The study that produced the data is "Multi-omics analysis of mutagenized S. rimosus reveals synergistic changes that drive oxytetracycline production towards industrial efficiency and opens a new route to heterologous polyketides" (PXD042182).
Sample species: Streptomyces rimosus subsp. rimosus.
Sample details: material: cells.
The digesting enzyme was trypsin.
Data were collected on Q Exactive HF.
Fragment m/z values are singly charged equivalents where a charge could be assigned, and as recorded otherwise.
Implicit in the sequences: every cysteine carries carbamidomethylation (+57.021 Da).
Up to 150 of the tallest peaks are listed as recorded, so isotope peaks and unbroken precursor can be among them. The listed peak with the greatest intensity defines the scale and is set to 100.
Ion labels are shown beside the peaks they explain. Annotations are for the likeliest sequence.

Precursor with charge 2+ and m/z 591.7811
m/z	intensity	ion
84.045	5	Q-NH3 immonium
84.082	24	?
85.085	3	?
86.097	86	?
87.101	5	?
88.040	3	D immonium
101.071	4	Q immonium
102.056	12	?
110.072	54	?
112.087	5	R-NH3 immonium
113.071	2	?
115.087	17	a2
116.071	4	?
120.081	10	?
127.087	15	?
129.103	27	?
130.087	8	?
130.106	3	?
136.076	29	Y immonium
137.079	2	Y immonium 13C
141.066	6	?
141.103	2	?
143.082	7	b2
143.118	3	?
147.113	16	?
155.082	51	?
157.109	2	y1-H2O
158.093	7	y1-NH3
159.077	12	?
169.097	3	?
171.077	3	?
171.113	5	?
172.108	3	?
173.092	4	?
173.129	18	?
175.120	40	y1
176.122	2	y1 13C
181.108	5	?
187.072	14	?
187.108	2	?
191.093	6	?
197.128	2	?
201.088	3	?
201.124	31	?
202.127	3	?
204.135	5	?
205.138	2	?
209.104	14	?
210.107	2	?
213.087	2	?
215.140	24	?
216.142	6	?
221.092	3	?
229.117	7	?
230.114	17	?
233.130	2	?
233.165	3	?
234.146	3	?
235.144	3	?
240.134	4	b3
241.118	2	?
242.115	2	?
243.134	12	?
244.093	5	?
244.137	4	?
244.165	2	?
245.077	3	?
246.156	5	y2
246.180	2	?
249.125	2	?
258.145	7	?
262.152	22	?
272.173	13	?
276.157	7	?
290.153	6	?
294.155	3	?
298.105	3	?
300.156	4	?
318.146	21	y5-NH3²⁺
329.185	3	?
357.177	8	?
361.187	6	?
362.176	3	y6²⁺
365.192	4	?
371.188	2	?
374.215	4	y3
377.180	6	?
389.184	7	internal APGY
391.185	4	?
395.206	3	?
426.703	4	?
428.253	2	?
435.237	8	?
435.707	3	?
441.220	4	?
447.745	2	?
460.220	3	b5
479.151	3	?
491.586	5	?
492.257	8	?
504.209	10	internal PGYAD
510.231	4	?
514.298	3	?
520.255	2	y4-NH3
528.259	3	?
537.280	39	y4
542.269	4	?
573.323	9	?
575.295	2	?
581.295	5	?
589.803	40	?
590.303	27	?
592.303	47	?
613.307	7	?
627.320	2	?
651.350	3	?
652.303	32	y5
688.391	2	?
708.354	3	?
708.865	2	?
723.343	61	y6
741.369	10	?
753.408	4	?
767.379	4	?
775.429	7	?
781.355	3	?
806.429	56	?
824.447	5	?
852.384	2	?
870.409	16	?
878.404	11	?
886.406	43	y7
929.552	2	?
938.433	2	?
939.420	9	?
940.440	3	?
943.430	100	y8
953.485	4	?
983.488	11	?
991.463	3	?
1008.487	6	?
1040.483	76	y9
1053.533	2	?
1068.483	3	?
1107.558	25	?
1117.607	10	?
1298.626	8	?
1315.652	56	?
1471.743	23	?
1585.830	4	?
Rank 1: AAPGYADYQAR 0.99
Intensity explained: 31%
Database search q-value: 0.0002
From protein: Deazaflavin-dependent nitroreductase (ddn2, A0ABY3Z5S1)
Residues: 112-122
Species: Streptomyces rimosus
Neutral mass: 1181.548 Da
Residues whose order the peaks leave open: none